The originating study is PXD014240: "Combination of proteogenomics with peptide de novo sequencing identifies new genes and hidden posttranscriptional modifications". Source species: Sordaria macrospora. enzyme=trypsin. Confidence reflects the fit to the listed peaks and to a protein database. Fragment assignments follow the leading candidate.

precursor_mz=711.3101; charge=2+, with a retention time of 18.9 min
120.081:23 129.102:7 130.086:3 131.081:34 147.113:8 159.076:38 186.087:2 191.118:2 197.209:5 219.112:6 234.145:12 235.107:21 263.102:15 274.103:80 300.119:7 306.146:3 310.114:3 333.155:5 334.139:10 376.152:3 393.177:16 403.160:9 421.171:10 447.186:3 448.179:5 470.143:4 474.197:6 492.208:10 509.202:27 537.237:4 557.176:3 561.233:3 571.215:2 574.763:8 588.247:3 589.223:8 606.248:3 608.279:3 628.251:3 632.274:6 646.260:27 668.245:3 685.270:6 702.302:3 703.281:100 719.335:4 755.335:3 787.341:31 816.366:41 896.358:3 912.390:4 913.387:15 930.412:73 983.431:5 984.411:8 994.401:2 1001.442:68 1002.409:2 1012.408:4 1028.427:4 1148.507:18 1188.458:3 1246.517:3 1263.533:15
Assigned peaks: 703.28 [y6] | 274.10 [b3] | 930.41 [y8] | 1001.44 [y9] | 816.37 [y7] | 159.08 [b2] | 131.08 [a2] | 509.20 [y4] | 646.26 [y5] | 120.08 [imm. F] | 235.11 [internal-DF-CO] | 1148.51 [y10] | 393.18 [a4] | 1263.53 [y11] | 263.10 [internal-DF] | 913.39 [y8-NH3] | 234.15 [y2] | 421.17 [b4] | 334.14 [internal-ADF] | 492.21 [b5] | 403.16 [b4-H2O] | 589.22 [b6-NH3] | 984.41 [y9-NH3] | 574.76 [y10(2+)] | 147.11 [y1] | 129.10 [y1-H2O] | 219.11 [internal-FA] | 474.20 [b5-H2O] | 685.27 [y6-H2O] | 632.27 [y11(2+)] | 448.18 [internal-DFAN] | 333.16 [internal-FAN] | 983.43 [y9-H2O] | 912.39 [y8-H2O] | 719.34 [b7] | 470.14 [internal-GHDC(cam)] | 606.25 [b6] | 628.25 [y5-H2O] | 130.09 [y1-NH3] | 1246.52 [y11-NH3] | 702.30 [parent-H2O(2+)] | 310.11 [internal-GHD] | 191.12 [internal-FA-CO] | 186.09 [internal-AN]
Assignment: SADFANLGHDC(cam)SK
Posterior probability: 99%
Next best: none found
Mods: carbamidomethylation on C11; Chemical formula: C58H88N18O22S; Theoretical neutral mass: 1420.6041 Da; Mass error: +1.1 ppm; Intensity explained: 89%; Cleavages seen: 10 of 12; Protein match: Ribulose-phosphate 3-epimerase (SMACR_00452, A0A8S8ZUJ6); Protein's organism: Sordaria macrospora; Peptide ends: one end was not made by the enzyme